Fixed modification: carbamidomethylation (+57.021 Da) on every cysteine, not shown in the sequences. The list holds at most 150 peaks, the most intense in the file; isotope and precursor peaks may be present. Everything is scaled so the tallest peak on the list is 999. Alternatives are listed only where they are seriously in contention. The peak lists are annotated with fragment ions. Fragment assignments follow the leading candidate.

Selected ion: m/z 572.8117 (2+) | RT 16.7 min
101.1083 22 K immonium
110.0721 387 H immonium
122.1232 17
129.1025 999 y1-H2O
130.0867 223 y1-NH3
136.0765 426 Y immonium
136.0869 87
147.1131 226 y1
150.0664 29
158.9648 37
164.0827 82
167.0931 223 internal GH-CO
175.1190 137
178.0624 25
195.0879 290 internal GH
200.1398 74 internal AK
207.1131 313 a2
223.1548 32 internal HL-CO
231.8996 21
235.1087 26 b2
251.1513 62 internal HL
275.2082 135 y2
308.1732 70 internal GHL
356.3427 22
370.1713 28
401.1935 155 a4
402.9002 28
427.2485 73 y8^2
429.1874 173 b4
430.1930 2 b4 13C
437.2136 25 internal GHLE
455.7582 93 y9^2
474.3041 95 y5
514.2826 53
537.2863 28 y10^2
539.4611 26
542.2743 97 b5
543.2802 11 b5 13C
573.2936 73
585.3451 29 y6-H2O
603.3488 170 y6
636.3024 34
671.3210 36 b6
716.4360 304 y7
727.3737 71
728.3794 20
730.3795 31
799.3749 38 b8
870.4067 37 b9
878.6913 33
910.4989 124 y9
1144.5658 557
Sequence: AYGHLEAGAKK
How sure: very high
Elemental formula: C51H81N15O15; Theoretical neutral mass: 1143.6037 Da; Precursor mass error: +4.5 ppm; Intensity explained: 78%; Bonds covered: 9 of 10; Neutral mass: 1143.609 Da

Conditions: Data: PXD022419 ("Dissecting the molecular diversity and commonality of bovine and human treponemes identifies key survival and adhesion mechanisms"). The sample: organism: Treponema sp. T19; material: cell pellet. Digested with trypsin. The instrument in this experiment was Q Exactive.